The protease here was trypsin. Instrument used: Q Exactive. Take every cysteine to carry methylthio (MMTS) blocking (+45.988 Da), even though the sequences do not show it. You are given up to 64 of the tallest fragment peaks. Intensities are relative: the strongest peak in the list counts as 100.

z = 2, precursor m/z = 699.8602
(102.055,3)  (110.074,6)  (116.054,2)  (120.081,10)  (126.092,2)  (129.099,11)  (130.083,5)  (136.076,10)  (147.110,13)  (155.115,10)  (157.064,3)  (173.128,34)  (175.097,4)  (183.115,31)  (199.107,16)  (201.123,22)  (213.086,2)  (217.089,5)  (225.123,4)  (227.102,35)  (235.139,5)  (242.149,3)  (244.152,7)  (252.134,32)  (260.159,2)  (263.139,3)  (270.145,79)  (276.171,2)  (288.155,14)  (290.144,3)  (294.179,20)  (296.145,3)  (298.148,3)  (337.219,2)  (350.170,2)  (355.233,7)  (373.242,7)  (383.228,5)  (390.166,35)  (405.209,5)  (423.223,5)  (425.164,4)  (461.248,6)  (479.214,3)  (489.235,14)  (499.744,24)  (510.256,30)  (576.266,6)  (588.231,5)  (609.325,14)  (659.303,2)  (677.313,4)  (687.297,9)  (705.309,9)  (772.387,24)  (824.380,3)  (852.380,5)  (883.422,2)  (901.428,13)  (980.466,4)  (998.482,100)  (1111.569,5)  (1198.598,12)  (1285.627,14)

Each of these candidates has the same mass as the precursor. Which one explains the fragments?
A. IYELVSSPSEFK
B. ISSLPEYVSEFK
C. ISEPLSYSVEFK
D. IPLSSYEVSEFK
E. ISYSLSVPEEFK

B

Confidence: firm, 99%
Marked peaks:
294.179 y2
423.223 y3
510.256 y4
609.325 y5
772.387 y6
901.428 y7
998.482 y8
499.744 y8^2+
1111.569 y9
1198.598 y10
1285.627 y11
201.123 b2
288.155 b3
276.171 y2-H2O
405.209 y3-H2O
883.422 y7-H2O
980.466 y8-H2O
183.115 b2-H2O
270.145 b3-H2O
383.228 b4-H2O
173.128 a2
260.159 a3
199.107 internal PE-CO
227.102 internal PE
263.139 internal YV
350.170 internal YVS
390.166 internal PEY
479.214 internal EYVS
489.235 internal PEYV
576.266 internal PEYVS
705.309 internal PEYVSE
102.055 E immonium
120.081 F immonium
136.076 Y immonium